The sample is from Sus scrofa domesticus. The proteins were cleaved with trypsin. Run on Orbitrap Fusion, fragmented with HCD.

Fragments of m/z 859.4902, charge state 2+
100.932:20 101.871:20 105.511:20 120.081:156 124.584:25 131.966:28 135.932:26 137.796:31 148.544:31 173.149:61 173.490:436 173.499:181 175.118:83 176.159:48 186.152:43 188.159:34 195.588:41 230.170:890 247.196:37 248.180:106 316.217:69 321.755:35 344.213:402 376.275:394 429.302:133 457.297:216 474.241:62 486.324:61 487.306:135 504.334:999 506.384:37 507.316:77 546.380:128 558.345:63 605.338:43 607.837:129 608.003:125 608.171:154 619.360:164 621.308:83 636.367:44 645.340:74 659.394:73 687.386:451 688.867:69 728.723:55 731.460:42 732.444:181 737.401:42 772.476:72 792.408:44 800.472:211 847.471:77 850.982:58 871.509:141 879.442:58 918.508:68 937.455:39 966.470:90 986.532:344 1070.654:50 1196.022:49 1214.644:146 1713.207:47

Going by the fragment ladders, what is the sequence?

For precursor m/z 859.4902 and charge 2+: neutral mass 1716.966 Da.

y series, read from the C-terminus, beginning at water plus a proton (19.018):
y1 376.275: +357.257 = K(+229.16)
y2 504.334: +128.059 = Q
y3 619.360: +115.026 = possibly D
y4 732.444: +113.084 = L/I
y5 847.471: +115.027 = D
y6 918.508: +71.037 = A
Interval from the last y ion to the full peptide (MH+): 799.47 = a gap, left open

Here is the b series, read from the N-terminus and starting from a proton (1.007):
b1 344.213: +343.206 = N with the terminal +229.16
b2 457.297: +113.084 = L/I
b3 558.345: +101.048 = T
b4 687.386: +129.041 = E
b5 800.472: +113.086 = L/I
b6 871.509: +71.037 = A
b7 986.532: +115.023 = D
b9 1214.644: +228.112 = a gap that could be D + L/I, or E + V, or M + P
Remaining mass between the last b ion and MH+ - H2O: 485.32 = a gap that could be K(+229.16) + Q

Partial sequence: (tmt)-NLTELADL<gap 115.026>QK(tmt). L = Leu or Ile.

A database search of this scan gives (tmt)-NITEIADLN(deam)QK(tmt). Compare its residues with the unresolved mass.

Gap 115.026 -> N(deam) (115.027)
Whole peptide: calculated 1716.966 Da, measured 1716.966.

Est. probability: 99%
Peak assignments: 230.170 cleaved tag, 316.217 a1+, 344.213 b1+, 376.275 y1+, 429.302 a2+, 457.297 b2+, 486.324 y2-H2O+, 487.306 y2-NH3+, 504.334 y2+, 558.345 b3+, 619.360 y3+, 659.394 a4+, 687.386 b4+, 732.444 y4+, 772.476 a5+, 800.472 b5+, 847.471 y5+, 850.982 prec-NH3++, 871.509 b6+, 918.508 y6+, 986.532 b7+, 1214.644 b9+